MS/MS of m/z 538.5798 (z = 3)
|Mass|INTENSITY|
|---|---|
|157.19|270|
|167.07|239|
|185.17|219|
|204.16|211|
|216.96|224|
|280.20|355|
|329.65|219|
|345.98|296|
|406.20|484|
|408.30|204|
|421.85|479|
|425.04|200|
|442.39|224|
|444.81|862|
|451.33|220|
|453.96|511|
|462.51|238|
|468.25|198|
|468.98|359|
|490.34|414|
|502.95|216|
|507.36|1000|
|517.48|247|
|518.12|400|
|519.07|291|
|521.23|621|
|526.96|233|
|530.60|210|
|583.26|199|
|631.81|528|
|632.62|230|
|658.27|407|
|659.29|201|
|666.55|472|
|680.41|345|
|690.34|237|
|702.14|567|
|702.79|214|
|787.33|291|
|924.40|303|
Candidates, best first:
- IAS(ph)PIQHEHDSGSR [very strong]
Molecular formula: C63H101N22O26P
Monoisotopic mass: 1612.6995 Da
Error: +11.2 ppm
Matched intensity: 41%
Cleavages seen: 9 of 13
Observed mass: 1612.718 Da
Identified fragments: a2 or y1-18 at 157.19, b2-18 at 167.07, b2 at 185.17, y6^2+ at 329.65, y4 at 406.20, y11^3+ at 421.85, y8^2+ at 462.51, y5 at 521.23, y9^2+ at 526.96, y10^2+ at 583.26, y11^2+ at 631.81, y6 at 658.27, y6 isotope at 659.29, y12-98^2+ at 666.55, b6 at 690.34, y7 at 787.33, y8 at 924.40

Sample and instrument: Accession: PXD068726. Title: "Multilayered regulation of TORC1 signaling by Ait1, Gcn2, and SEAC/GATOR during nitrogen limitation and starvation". The sample was taken from Saccharomyces cerevisiae. For digestion, trypsin was used. Instrument used: Orbitrap Fusion Lumos. Fragment m/z values are accurate only to about 0.5.